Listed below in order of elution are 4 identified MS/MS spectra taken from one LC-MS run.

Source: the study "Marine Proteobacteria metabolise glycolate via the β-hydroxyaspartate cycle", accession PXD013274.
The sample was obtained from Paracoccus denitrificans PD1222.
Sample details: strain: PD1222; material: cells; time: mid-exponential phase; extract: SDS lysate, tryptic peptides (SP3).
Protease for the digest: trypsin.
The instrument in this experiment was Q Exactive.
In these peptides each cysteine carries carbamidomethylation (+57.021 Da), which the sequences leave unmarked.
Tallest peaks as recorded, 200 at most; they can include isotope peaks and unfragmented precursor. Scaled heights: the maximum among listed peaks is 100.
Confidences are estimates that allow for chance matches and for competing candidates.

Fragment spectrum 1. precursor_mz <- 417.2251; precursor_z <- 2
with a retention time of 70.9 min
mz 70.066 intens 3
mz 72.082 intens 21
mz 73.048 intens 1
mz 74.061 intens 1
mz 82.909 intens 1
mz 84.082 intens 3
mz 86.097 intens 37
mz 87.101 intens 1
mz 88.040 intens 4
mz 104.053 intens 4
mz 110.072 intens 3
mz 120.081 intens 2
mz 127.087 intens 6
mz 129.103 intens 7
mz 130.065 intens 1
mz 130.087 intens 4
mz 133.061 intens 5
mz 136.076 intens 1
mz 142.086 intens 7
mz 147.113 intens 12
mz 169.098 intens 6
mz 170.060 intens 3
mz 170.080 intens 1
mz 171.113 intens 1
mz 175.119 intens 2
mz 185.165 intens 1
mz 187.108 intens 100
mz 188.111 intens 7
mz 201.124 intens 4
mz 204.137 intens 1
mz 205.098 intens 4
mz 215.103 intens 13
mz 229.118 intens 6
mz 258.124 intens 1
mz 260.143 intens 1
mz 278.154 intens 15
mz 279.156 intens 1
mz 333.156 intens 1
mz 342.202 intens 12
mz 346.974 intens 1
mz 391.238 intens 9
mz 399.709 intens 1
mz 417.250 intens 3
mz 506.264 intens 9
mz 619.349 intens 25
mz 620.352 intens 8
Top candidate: DVLDLMK
Chance of being right: 99%
Other possibilities: none in contention
Species: Paracoccus denitrificans | Order not shown by the fragments: D1-V2
Peak annotations: a2 = 187.11, immonium L/I = 86.10, y5 = 619.35, immonium V = 72.08, y2 = 278.15, b2 = 215.10, internal LDL = 342.20, y1 = 147.11, y4 = 506.26, y3 = 391.24, y5 iso1 = 620.35, y1-18 = 129.10, a2 iso1 = 188.11, internal LD = 229.12, y1-17 = 130.09, immonium M = 104.05, internal LD-28 = 201.12, a1 = 88.04, immonium K-17 = 84.08, y2-18 = 260.14, y2 iso1 = 279.16, immonium L/I iso1 = 87.10

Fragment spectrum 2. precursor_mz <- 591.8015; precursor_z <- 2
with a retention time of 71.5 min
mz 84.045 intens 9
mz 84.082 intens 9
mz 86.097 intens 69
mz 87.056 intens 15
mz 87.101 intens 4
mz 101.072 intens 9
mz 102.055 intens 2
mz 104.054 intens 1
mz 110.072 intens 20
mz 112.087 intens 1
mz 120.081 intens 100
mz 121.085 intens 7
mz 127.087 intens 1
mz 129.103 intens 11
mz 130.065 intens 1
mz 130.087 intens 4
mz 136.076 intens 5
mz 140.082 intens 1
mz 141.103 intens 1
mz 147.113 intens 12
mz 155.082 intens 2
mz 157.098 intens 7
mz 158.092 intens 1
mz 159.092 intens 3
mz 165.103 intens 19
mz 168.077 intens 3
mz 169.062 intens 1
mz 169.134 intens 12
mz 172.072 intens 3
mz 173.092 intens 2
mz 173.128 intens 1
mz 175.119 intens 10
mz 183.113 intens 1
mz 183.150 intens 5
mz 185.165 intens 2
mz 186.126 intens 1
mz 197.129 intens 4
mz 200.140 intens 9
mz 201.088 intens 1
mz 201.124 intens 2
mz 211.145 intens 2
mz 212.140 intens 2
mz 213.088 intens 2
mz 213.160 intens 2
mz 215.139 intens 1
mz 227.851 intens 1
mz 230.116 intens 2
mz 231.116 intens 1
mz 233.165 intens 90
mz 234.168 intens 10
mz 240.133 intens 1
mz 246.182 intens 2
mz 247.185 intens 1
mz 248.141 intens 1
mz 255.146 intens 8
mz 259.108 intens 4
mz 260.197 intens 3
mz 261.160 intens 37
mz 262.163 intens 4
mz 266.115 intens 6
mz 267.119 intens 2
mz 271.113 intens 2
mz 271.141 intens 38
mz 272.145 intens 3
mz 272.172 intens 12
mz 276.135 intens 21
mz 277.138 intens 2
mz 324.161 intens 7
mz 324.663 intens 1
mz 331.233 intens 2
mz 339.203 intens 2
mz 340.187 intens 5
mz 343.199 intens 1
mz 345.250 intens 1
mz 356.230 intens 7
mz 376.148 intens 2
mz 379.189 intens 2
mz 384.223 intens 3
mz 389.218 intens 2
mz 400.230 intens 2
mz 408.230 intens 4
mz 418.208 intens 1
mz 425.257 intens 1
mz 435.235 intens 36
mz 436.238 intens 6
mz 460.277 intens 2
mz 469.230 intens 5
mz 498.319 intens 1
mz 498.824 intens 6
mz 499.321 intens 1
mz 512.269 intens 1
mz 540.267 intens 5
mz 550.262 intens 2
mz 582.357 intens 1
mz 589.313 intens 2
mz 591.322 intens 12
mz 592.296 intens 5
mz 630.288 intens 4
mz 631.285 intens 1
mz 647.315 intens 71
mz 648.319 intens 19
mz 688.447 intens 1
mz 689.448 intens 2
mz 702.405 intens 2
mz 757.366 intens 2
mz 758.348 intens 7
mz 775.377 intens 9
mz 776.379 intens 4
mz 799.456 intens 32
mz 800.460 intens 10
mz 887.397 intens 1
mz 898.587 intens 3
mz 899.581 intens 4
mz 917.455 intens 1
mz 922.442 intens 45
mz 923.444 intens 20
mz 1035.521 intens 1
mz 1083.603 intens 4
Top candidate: FIFQPDYPR
Chance of being right: 99%
Other possibilities: none in contention
Species: Paracoccus denitrificans | Order not shown by the fragments: none
Peak annotations: immonium F = 120.08, a2 = 233.17, y5 = 647.32, immonium L/I = 86.10, y7 = 922.44, b2 = 261.16, y3 = 435.24, internal FQ = 276.14, y7 iso1 = 923.44, y5 iso1 = 648.32, y2 = 272.17, a2 iso1 = 234.17, y1 = 175.12, immonium Q = 101.07, y6 = 775.38, immonium Q-17 = 84.05, y2-17 = 255.15, y6-17 = 758.35, immonium F iso1 = 121.09, y5^2+ = 324.16, y3 iso1 = 436.24, immonium Y = 136.08, b2 iso1 = 262.16, immonium L/I iso1 = 87.10, b3 = 408.23, y5-17 = 630.29, y6 iso1 = 776.38, y4 = 550.26, internal PDY = 376.15, internal PD = 213.09, y6-18 = 757.37, y6-18^2+ = 379.19, internal FQ iso1 = 277.14, internal IFQ = 389.22, y5-17 iso1 = 631.29, internal FQ-28 = 248.14, y3-17 = 418.21, y8 = 1035.52, y5^2+ iso1 = 324.66, y1-17 = 158.09, immonium R-17 = 112.09

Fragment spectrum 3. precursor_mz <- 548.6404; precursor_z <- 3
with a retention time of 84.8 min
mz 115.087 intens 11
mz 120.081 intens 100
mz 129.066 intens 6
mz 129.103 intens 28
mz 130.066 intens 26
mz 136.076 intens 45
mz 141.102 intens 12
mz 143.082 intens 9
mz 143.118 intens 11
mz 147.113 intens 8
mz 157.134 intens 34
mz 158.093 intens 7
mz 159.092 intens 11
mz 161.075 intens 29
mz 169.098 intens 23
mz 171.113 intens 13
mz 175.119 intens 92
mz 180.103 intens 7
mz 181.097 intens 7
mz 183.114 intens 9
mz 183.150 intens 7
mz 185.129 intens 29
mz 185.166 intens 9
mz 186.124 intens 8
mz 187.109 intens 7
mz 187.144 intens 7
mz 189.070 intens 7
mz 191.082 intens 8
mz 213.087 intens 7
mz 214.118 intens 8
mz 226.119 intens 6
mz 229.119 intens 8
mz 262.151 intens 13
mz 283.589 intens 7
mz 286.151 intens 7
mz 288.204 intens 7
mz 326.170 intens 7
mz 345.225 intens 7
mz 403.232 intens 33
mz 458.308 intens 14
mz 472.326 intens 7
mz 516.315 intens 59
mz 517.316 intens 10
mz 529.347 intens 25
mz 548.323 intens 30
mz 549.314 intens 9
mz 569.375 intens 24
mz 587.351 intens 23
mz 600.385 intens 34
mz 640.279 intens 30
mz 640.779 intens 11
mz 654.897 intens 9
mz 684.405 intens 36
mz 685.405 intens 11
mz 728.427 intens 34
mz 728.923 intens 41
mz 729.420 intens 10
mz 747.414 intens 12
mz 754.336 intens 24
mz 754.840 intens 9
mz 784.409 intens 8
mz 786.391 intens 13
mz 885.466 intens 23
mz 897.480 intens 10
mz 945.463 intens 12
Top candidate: GMFVRPEQVAALVAR
Chance of being right: 99%
Other possibilities: none in contention
Species: Paracoccus denitrificans | Order not shown by the fragments: G1-M2, V4-Q8, V13-A14
Peak annotations: immonium F = 120.08, y1 = 175.12, y13^2+ iso1 = 728.92, y6 = 600.39, y13^2+ = 728.43, a2 = 161.08, y5 = 529.35, y4 = 458.31, b8 = 945.46, y13^2+ iso2 = 729.42, y12^2+ = 654.90, b2 = 189.07, y3 = 345.23, y1-17 = 158.09

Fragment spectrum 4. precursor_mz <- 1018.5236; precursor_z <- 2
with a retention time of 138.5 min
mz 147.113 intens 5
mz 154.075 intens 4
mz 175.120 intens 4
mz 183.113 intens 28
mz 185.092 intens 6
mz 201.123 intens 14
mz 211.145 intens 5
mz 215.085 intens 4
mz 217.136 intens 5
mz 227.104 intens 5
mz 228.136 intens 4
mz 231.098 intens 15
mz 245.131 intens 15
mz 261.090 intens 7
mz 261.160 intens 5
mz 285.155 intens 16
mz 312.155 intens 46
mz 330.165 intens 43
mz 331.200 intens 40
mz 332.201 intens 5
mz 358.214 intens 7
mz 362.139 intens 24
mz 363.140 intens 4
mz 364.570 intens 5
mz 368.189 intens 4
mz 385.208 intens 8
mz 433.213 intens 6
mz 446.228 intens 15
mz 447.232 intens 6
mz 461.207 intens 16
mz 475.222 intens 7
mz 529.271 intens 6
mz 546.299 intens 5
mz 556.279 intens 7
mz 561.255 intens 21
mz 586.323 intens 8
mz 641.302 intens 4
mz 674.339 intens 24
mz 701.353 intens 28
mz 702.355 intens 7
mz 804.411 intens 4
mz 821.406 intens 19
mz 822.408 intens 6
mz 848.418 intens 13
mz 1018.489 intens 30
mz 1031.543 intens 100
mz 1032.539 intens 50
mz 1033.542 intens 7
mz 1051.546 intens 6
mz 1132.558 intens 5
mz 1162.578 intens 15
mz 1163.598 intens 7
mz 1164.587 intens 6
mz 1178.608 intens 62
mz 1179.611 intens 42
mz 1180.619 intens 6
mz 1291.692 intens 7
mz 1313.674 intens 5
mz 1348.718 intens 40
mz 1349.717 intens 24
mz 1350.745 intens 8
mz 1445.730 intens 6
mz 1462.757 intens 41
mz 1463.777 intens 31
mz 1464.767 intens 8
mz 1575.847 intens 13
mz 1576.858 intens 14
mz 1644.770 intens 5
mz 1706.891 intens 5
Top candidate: VTEMLNGLFPLFLDDPSK
Chance of being right: 99%
Other possibilities: none in contention
Species: Paracoccus denitrificans | Order not shown by the fragments: V1-T2, P10-L11, P16-S17
Peak annotations: y9 = 1031.54, y10 = 1178.61, y9 iso1 = 1032.54, b3-18 = 312.16, b3 = 330.17, y10 iso1 = 1179.61, y13 = 1462.76, y12 = 1348.72, y3 = 331.20, internal PLFLDD = 701.35, b2-18 = 183.11, y12 iso1 = 1349.72, internal TEM = 362.14, y6 = 674.34, y5 = 561.26, y7 = 821.41, b4 = 461.21, internal LNG = 285.16, y4 = 446.23, internal TE = 231.10, internal ML = 245.13, b2 = 201.12, y14 iso1 = 1576.86, y14 = 1575.85, internal PLFLD = 586.32, internal PLFLDD iso1 = 702.36, internal TEML = 475.22, y11 = 1291.69, internal EM = 261.09, internal LFP = 358.21, y9 iso2 = 1033.54, b5-18 = 556.28, y7 iso1 = 822.41, internal PS = 185.09, y4 iso1 = 447.23, a4 = 433.21, y10 iso2 = 1180.62, y13-17 = 1445.73, internal ML-28 = 217.14, internal PL = 211.15, y3 iso1 = 332.20, internal LF = 261.16, y15 = 1706.89, y1 = 147.11, internal TEM iso1 = 363.14, internal LN = 228.14